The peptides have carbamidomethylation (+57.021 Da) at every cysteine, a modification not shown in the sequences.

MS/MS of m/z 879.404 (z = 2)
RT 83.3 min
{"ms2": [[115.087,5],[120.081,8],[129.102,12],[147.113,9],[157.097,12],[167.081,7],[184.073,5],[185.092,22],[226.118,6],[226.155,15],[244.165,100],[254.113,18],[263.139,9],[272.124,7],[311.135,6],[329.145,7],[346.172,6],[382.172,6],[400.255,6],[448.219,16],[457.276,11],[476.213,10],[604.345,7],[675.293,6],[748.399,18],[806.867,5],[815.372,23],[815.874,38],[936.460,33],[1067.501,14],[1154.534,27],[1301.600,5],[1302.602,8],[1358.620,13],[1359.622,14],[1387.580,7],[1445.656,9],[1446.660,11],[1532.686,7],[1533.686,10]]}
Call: GAPSSGFSMGMGSFGGVPK [99%]
Calculated monoisotopic mass: 1756.7913 Da
Bond coverage: 14 of 18
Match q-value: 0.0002
Protein: Translation initiation factor 4F, ribosome/mRNA-bridging subunit (EIF-4G) (A0A0F7SGR1)
Species: Phaffia rhodozyma
Precursor neutral mass: 1756.793 Da
Peak annotations: 147.11 = y1 +K; 244.17 = y2 +P; 400.26 = y4 +GV; 457.28 = y5 +G; 604.35 = y6 +F; 748.40 = y8 +GS; 936.46 = y10 +GM; 1067.50 = y11 +M; 1154.53 = y12 +S; 1301.60 = y13 +F; 1358.62 = y14 +G; 1445.66 = y15 +S; 1532.69 = y16 +S; 815.37 = y17++ +P; 226.12 = b3 +GAP; 129.10 = y1-H2O; 226.16 = y2-H2O; 806.87 = y17-NH3++; 382.17 = b5-H2O; 157.10 = internal-GV; 167.08 = internal-PS-H2O; 185.09 = internal-PS; 254.11 = internal-PSS-H2O; 272.12 = internal-PSS; 329.15 = internal-PSSG; 476.21 = internal-PSSGF; 120.08 = imm F; 815.87 = y17++ iso1; 1302.60 = y13 iso1; 1359.62 = y14 iso1; 1446.66 = y15 iso1; 1533.69 = y16 iso1

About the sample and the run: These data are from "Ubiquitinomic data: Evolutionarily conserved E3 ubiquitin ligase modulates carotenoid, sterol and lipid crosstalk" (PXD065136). Organism of origin: Phaffia rhodozyma. The study asks how the E3 ubiquitin ligase PTR1 regulates carotenoid, sterol and lipid metabolism in the astaxanthin-producing yeast Xanthophyllomyces dendrorhous. Ubiquitinated peptides from wild-type strain CBS 6938 cells were compared with those from a PTR1-disrupted mutant. Sample conditions: strain: CBS 6938; material: cells; time: 12 h culture; extract: K-ε-GG ubiquitin remnant peptide enrichment. Proteolysis: trypsin. The peptide ions were fragmented by HCD; the mass spectrometer was Q Exactive HF-X.